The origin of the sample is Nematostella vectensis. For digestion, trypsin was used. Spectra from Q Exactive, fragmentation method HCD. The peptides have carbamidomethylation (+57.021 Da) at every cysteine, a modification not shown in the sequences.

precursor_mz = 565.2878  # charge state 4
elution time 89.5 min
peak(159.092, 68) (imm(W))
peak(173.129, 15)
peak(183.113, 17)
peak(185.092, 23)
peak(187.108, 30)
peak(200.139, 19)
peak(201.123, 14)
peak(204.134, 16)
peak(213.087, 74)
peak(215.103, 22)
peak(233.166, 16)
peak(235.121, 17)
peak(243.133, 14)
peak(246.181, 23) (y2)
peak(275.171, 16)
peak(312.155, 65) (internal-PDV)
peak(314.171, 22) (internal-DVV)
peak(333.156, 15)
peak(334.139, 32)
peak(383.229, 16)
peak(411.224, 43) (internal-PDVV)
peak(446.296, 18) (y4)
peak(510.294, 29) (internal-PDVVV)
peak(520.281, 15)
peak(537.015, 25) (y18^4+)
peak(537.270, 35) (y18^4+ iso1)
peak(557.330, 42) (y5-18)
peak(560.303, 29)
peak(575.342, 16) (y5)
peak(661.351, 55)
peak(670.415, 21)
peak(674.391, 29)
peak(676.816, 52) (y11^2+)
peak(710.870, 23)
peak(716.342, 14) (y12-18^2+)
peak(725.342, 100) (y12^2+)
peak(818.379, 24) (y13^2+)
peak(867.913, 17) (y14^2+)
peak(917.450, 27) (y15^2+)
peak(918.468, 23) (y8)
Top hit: IPDVVVWPHCHDEVESIVK - 99%
Elemental formula: C102H156N26O30S; Precursor mass error: +0.9 ppm; Explained intensity: 55%; Bonds covered: 10 of 18; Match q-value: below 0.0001; Protein match: Alkylglycerone-phosphate synthase (NEMVEDRAFT_v1g240794, A7RUJ7); Residues: 156-174; Neutral mass: 2257.122 Da